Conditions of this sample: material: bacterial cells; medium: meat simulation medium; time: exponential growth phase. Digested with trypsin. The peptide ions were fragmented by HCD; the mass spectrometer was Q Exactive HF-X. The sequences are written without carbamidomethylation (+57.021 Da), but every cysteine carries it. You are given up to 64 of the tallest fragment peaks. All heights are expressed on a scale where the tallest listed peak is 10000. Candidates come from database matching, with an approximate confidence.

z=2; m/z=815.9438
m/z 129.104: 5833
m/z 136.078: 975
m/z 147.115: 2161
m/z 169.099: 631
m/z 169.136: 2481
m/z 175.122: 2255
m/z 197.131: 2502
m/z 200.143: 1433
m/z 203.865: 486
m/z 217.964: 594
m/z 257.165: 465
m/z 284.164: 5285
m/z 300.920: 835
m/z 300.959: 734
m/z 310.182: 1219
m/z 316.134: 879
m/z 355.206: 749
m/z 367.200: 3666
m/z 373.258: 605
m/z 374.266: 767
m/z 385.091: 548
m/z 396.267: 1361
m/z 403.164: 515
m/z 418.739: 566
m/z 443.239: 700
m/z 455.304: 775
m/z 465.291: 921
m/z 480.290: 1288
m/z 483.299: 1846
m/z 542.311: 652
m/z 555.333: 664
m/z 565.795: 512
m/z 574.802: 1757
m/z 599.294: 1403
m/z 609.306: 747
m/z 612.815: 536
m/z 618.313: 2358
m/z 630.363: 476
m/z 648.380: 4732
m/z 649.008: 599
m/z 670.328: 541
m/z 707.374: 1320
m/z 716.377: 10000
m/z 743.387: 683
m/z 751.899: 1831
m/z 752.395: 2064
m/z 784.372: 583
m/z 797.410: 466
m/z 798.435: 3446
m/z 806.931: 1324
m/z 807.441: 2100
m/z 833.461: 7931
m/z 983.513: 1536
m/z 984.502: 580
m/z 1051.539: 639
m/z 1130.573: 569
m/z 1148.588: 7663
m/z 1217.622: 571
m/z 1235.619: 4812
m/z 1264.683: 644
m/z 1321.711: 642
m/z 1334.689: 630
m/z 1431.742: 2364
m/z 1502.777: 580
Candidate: KAPVSPW[Dioxidation]GQPALGYK
Chance of being right: 90%
Calculated monoisotopic mass: 1629.8515 Da
Precursor error: +13.2 ppm
Share of listed intensity explained: 87%
Cleavages seen: 12 of 14
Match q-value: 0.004
Order not fixed by the main ion series: G8-Q9, P10-A11
Annotated peaks:
  129.104 y1-H2O
  136.078 Y immonium
  147.115 y1
  169.099 internal-AP
  169.136 internal-PV-CO
  197.131 internal-PV
  200.143 b2
  284.164 internal-PVS
  310.182 y2
  316.134 internal-PW[Dioxidation]
  355.206 internal-APVS
  367.200 y3
  396.267 b4
  403.164 internal-SPW[Dioxidation]
  455.304 a5
  465.291 b5-H2O
  480.290 y4
  483.299 b5
  574.802 y10 2+
  599.294 internal-PVSPW[Dioxidation]
  609.306 y11-H2O 2+
  618.313 y11 2+
  648.380 y6
  707.374 y13-H2O 2+
  716.377 y13 2+
  743.387 y14-NH3 2+
  751.899 y14 2+
  752.395 y14 2+ M+1
  798.435 b7
  806.931 precursor-H2O 2+
  807.441 precursor-NH3 2+
  833.461 y8
  983.513 b9
  1051.539 y9
  1148.588 y10
  1217.622 y11-H2O
  1235.619 y11
  1264.683 b12
  1321.711 b13
  1334.689 y12
  1431.742 y13
  1502.777 y14